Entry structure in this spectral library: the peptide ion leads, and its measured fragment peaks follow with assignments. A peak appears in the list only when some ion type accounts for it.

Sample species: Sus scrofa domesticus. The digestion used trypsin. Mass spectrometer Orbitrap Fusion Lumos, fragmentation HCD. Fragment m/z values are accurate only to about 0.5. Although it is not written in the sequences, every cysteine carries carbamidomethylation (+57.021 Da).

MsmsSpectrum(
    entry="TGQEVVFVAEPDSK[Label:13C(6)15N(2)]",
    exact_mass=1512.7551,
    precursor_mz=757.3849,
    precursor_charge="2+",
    mz=[155.19,159.14,242.13,270.13,287.18,357.14,416.10,417.24,454.23,455.10,487.12,497.17,515.21,516.31,583.11,614.25,654.27,655.36,669.21,753.26,754.33,761.30,900.38,901.42,999.41,1000.46,1098.46,1099.43,1227.52,1228.43],
    intensity=[9,10,18,8,28,9,46,10,62,15,13,16,35,9,14,22,39,14,7,41,10,10,82,33,100,52,38,18,23,19],
    ion=["y1","b2","y2","b3-NH3","b3","y3","b4","b4+i","y4","y4+i","a5","b5-H2O","b5","b5+i","y5","b6","y6","y6+i","y12-H2O^2","y7","y7+i","b7","y8","y8+i","y9","y9+i","y10","y10+i","y11","y11+i"]
)
ID confidence: confident, 99%

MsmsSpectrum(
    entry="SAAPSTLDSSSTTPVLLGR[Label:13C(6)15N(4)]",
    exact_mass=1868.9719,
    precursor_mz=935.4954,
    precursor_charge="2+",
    mz=[242.12,355.26,468.23,628.25,664.41,665.52,812.27,821.38,856.45,866.39,917.26,918.39,953.35,954.48,1040.28,1127.45,1128.45,1188.29,1242.43,1243.57,1355.53,1356.44],
    intensity=[21,20,16,18,45,19,23,100,33,15,22,16,29,16,20,45,25,15,61,40,27,15],
    ion=["y2","y3","y4","b7","y6","y6+i","b9-H2O","y16^2","y17^2","y8","b10","b10+i","y9","y9+i","y10","y11","y11+i","b13-H2O","y12","y12+i","y13","y13+i"]
)
ID confidence: confident, 99%